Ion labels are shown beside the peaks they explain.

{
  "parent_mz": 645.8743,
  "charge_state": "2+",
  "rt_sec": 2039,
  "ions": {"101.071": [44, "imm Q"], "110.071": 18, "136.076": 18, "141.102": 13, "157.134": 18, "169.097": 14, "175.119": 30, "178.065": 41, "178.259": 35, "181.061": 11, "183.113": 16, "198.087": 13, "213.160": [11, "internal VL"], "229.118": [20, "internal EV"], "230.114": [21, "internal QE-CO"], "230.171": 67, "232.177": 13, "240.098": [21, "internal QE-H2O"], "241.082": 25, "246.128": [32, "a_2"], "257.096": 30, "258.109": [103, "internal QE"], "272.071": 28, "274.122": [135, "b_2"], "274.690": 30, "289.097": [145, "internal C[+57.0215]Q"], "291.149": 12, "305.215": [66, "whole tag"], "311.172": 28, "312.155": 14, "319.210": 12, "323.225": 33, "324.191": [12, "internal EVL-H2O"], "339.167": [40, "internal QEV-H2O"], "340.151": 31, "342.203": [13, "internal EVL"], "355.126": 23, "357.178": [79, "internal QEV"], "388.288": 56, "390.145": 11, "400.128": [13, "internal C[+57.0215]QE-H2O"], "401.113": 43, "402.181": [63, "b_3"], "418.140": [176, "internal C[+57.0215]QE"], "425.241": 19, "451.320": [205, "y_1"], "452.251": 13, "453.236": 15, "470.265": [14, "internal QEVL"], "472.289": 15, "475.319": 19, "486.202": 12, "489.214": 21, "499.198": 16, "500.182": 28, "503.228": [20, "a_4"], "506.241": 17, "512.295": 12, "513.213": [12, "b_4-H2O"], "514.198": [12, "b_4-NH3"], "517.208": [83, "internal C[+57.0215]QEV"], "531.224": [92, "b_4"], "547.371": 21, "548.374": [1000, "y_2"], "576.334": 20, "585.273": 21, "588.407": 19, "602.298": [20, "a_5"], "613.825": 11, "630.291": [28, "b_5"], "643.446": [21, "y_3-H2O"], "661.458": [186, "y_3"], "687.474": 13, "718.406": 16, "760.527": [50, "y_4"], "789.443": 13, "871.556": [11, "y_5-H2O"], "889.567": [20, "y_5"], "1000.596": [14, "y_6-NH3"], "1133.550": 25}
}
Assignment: IC[+57.0215]QEVLPK[+304.2071]
Conf.: high, 99%
Mods: carbamidomethylation on C2 and a TMTpro tag on K8
Chemical formula: C51[13C]7H100N12[15N]2O16S
Bonds covered: 6 of 7
Source protein: Protein NipSnap homolog 2 (Nipsnap2, O55126)
Location: 87-94

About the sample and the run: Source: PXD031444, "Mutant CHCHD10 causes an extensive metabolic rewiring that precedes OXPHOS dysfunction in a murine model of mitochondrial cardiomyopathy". The analysed material came from Mus musculus. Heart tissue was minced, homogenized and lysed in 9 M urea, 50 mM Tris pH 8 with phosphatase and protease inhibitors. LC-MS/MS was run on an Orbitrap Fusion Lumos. The sample was digested using trypsin. The mass spectrometer used was Orbitrap Fusion Lumos, with HCD as the fragmentation method.